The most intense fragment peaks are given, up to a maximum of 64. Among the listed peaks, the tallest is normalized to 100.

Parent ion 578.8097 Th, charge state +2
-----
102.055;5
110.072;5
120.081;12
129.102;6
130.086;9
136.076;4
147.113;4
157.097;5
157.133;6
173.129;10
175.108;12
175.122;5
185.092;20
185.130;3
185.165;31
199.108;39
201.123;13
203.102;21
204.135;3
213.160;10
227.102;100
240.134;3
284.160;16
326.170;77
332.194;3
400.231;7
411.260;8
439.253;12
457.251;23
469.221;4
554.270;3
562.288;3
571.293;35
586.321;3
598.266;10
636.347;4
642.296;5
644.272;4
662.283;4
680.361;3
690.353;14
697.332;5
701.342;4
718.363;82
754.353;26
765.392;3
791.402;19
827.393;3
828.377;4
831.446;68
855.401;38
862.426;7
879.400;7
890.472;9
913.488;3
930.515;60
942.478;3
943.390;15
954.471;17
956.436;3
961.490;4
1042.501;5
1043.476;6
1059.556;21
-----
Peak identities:
  400.231 y(4)
  457.251 y(5) +G
  571.293 y(6) +N
  718.363 y(7) +F
  831.446 y(8) +I
  930.515 y(9) +V
  1059.556 y(10) +E
  227.102 b(2) +PE
  326.170 b(3) +V
  439.253 b(4) +I
  586.321 b(5) +F
  554.270 y(6)-NH3
  701.342 y(7)-NH3
  913.488 y(9)-NH3
  199.108 a(2)
  411.260 a(4)
  185.165 internal VI-CO
  213.160 internal VI
  102.055 imm E
  120.081 imm F
Best match: PEVIFNGPAGR, very strong
PTMs: none | Formula: C52H81N15O15 | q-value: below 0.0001 | Precursor neutral mass: 1155.605 Da | Residues the ladder does not order: P8-R11

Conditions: The enzyme used for digestion was trypsin. MS/MS on Orbitrap Exploris 480, fragmentation by HCD.